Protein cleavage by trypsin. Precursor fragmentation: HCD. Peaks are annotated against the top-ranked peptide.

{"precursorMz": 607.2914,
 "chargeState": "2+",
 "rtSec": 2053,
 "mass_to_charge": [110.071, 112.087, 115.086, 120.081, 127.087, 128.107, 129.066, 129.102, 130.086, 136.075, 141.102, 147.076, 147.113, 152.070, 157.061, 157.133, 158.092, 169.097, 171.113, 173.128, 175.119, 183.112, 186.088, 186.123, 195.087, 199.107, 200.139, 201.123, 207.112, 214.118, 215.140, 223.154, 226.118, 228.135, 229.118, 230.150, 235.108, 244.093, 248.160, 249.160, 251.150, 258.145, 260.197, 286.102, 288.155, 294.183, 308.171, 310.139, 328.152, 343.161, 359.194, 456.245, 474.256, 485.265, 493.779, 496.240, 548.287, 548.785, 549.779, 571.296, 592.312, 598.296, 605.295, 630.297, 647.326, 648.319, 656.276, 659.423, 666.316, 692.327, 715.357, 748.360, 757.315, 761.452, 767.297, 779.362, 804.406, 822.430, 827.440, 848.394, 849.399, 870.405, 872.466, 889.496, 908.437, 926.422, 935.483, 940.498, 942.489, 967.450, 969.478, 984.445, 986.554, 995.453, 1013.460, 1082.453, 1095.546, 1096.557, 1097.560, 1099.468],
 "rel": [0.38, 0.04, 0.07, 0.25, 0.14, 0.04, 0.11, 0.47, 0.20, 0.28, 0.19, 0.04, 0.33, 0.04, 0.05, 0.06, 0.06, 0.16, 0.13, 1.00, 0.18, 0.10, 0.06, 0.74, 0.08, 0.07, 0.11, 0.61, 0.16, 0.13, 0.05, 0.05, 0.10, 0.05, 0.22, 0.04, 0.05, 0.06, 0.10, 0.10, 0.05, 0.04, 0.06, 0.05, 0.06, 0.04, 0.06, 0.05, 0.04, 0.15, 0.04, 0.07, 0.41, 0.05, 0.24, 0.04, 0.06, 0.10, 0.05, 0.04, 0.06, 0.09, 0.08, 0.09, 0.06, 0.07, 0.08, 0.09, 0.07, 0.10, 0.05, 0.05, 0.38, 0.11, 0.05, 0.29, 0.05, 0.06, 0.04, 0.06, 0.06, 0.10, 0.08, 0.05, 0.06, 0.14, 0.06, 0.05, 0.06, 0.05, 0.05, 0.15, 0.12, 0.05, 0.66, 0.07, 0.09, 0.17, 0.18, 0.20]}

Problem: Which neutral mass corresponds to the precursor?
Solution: First m/z − 1.00728, then × 2: 1212.568 Da.

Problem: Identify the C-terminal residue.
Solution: It is lysine (K).

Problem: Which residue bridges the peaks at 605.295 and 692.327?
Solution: The step is 87.032; serine (S) has residue mass 87.032 and matches it.

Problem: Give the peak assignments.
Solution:
| m/z | ion |
|---|---|
| 147.113 | y1 |
| 474.256 | y4 |
| 605.295 | y5 |
| 692.327 | y6 |
| 779.362 | y7 |
| 926.422 | y8 |
| 1013.460 | y9 |
| 201.123 | b2 |
| 288.155 | b3 |
| 129.102 | y1-H2O |
| 130.086 | y1-NH3 |
| 258.145 | y2-H2O |
| 359.194 | y3-H2O |
| 456.245 | y4-H2O |
| 995.453 | y9-H2O |
| 183.112 | b2-H2O |
| 173.128 | a2 |
| 310.139 | int PTE-H2O |
| 328.152 | int PTE |
| 120.081 | F immonium |

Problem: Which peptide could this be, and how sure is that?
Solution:
  TVSFSSMPTEK (secure)

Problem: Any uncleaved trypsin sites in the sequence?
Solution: Zero missed sites.

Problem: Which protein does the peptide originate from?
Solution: Inactive phospholipase C-like protein 2 (PLCL2, Q9UPR0, Homo sapiens), residues 121 to 131 (not unique: other genes encoding it, 1).